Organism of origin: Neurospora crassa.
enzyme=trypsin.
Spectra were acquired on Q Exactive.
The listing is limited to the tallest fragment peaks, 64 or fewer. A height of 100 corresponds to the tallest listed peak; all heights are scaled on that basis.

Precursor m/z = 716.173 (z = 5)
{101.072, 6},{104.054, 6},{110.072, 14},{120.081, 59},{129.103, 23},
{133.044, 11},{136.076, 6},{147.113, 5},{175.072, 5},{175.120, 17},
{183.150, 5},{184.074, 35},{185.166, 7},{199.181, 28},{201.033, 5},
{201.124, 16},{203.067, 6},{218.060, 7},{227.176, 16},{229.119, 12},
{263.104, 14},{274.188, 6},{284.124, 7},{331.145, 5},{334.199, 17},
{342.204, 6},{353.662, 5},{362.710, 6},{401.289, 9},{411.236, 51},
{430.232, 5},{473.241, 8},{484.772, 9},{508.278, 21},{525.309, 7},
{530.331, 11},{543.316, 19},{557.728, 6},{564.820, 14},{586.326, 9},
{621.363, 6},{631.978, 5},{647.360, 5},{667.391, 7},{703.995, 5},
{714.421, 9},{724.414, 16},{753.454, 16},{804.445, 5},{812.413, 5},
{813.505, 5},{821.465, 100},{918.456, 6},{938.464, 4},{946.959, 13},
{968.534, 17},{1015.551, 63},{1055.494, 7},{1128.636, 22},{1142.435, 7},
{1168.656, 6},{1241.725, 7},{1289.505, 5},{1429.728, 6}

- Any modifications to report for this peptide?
  Yes. Modification list: carbamidomethylation on C15 and carbamidomethylation on C22.

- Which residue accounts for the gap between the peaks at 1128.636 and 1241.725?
  The difference is 113.089, which corresponds to leucine or isoleucine (L/I), residue mass 113.084.

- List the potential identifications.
  DSVKLPIFDLLLLGC[Carbamidomethyl]GPDGHTC[Carbamidomethyl]SLFPGHELLR 0.99

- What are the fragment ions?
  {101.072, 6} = n/a,{104.054, 6} = n/a,{110.072, 14} = imm H,{120.081, 59} = imm F,{129.103, 23} = n/a,
{133.044, 11} = imm C(cam),{136.076, 6} = n/a,{147.113, 5} = n/a,{175.072, 5} = a2+,{175.120, 17} = y1+,
{183.150, 5} = n/a,{184.074, 35} = n/a,{185.166, 7} = n/a,{199.181, 28} = LL-CO internal,{201.033, 5} = n/a,
{201.124, 16} = SL internal,{203.067, 6} = b2+,{218.060, 7} = GC[Carbamidomethyl] internal,{227.176, 16} = LL internal,{229.119, 12} = DL internal,
{263.104, 14} = FD internal,{274.188, 6} = n/a,{284.124, 7} = b3-H2O+,{331.145, 5} = LGC[Carbamidomethyl] internal,{334.199, 17} = y5++,
{342.204, 6} = DLL internal,{353.662, 5} = n/a,{362.710, 6} = y6++,{401.289, 9} = y3+,{411.236, 51} = y7++,
{430.232, 5} = b4+,{473.241, 8} = PIFD internal,{484.772, 9} = y8++,{508.278, 21} = b9++,{525.309, 7} = b5-H2O+,
{530.331, 11} = y4+,{543.316, 19} = b5+,{557.728, 6} = n/a,{564.820, 14} = b10++,{586.326, 9} = PIFDL internal,
{621.363, 6} = b11++,{631.978, 5} = n/a,{647.360, 5} = n/a,{667.391, 7} = y5+,{703.995, 5} = y19+++,
{714.421, 9} = n/a,{724.414, 16} = y6+,{753.454, 16} = b7+,{804.445, 5} = y7-NH3+,{812.413, 5} = y14++,
{813.505, 5} = n/a,{821.465, 100} = y7+,{918.456, 6} = y16++,{938.464, 4} = n/a,{946.959, 13} = y17++,
{968.534, 17} = y8+,{1015.551, 63} = b9+,{1055.494, 7} = y19++,{1128.636, 22} = b10+,{1142.435, 7} = n/a,
{1168.656, 6} = y10+,{1241.725, 7} = b11+,{1289.505, 5} = n/a,{1429.728, 6} = y12+

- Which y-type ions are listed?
  y1, y3, y4, y5, y6, y7, y8, y10, y12, y14, y16, y17 and y19.

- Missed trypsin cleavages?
  1 left uncut: after K4.

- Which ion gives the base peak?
  The ion at m/z 821.465 is y7+, corresponding to the last 7 residues (PGHELLR), charge 1+.

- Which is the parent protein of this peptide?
  6-phosphogluconolactonase (ppm-1, Q7RYP0), residues 140 to 171.